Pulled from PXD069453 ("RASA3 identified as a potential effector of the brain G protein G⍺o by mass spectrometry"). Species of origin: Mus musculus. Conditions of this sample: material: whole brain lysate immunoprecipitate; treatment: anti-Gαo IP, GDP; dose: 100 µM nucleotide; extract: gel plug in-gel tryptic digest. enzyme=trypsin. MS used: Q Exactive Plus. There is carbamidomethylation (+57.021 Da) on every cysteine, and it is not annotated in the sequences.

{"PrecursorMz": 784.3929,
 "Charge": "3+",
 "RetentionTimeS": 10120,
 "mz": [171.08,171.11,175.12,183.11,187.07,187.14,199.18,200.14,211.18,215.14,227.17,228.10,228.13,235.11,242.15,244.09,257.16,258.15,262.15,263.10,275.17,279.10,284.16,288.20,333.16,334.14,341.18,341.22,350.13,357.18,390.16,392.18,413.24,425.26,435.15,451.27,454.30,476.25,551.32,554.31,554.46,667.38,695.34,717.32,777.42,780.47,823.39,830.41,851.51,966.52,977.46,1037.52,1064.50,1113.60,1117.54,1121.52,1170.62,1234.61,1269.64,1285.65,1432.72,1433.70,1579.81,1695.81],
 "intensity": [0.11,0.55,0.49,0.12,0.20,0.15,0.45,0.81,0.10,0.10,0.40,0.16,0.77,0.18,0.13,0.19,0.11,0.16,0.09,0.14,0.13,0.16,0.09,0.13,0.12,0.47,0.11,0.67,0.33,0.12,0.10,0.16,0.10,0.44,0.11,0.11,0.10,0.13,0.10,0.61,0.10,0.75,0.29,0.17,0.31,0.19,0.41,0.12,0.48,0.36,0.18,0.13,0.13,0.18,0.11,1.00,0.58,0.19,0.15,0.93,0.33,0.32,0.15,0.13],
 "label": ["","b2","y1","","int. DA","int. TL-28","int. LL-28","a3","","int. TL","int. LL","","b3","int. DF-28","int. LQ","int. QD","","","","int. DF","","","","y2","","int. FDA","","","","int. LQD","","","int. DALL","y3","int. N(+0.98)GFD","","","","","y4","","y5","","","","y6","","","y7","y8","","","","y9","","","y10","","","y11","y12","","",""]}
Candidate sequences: {"AVGSTLQDFFN(+0.98)GFDALLEHIR": 0.99}
Mods: deamidation on N11
Calculated mass: 2350.1594 Da
Explained intensity: 60%
Bonds covered: 14 of 20
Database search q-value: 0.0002
From protein: Guanylate cyclase soluble subunit alpha-2 (Gucy1a2, F8VQK3)
Species: Mus musculus
Precursor neutral mass: 2350.157 Da